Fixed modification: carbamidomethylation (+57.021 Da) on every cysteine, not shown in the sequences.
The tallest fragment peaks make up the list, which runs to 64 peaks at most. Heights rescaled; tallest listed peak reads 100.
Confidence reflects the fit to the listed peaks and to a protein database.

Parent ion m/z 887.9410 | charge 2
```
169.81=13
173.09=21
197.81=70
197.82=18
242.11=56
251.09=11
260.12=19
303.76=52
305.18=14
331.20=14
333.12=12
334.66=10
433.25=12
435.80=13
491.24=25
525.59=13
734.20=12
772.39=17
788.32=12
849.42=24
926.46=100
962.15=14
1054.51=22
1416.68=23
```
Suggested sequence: TASVPQHGAPGPGPTDASK
Posterior probability: 0.90
Mods: none
Formula: C75H119N23O27
Precursor error: +1.6 ppm
Matched intensity: 54%
Bonds covered: 7 of 18
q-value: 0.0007
Protein: Filamin A (FLNA, F7BH02)
Position in protein: 2541-2559
Organism: Equus caballus
Observed mass: 1773.867 Da
Residues the ladder does not order: T1-A2, P5-H7, G8-A9, P10-G11, P12-D16, A17-K19
Marked peaks: 305.18 [y3]; 772.39 [y8]; 926.46 [y10]; 1054.51 [y12]; 1416.68 [y15]; 173.09 [b2]; 260.12 [b3]; 849.42 [b9]; 242.11 [b3-H2O]; 491.24 [int PQHGA]

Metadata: The sample was prepared from Equus caballus. Label-free proteomics of horse cheek tooth dental pulp to characterise protein changes with ageing and dental disease. Teeth came from mature adult, old healthy and diseased (apical infection) horses, with old healthy teeth as age-matched controls for disease. Recorded for this sample: material: dental pulp of cheek tooth; extract: guanidine hydrochloride extract. Protease used: trypsin. Instrument for these spectra: Q Exactive HF.